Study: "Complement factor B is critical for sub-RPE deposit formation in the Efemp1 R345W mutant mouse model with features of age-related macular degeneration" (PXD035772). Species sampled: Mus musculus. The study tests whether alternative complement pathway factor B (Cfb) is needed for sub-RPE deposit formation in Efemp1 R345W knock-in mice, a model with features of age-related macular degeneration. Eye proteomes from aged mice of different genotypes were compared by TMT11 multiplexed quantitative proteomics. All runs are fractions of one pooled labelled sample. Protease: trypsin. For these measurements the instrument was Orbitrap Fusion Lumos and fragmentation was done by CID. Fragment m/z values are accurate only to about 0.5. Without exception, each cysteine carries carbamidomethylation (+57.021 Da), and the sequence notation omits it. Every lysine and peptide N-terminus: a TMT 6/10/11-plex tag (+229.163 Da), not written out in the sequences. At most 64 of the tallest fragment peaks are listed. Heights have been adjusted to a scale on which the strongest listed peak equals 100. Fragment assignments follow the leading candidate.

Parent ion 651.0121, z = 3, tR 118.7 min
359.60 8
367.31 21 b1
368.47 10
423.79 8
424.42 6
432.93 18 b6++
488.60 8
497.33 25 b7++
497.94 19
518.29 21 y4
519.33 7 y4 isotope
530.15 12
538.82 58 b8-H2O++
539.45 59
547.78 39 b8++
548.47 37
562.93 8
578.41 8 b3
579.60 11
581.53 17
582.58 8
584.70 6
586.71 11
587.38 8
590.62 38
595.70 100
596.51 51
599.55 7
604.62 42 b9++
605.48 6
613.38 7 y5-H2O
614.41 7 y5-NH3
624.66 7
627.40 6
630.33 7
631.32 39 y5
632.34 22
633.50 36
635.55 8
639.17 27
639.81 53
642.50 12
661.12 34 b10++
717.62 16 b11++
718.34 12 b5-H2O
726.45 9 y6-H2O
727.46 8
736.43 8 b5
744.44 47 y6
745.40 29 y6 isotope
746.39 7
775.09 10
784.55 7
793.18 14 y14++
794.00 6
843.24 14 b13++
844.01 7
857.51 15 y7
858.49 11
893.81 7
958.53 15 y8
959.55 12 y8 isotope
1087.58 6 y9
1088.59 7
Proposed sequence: HPNGTQETILLNHTF (very high)
Elemental formula: C84[13C]4H136N23[15N]O26
Calculated monoisotopic mass: 1950.0162 Da
Error: -0.9 ppm
Backbone bonds with an ion: 10 of 14
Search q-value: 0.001
Protein match: Aconitate hydratase, mitochondrial (Aco2, Q99KI0)
Observed mass: 1950.014 Da
Order not fixed by the main ion series: P2-N3, G4-T5, N12-H13, T14-F15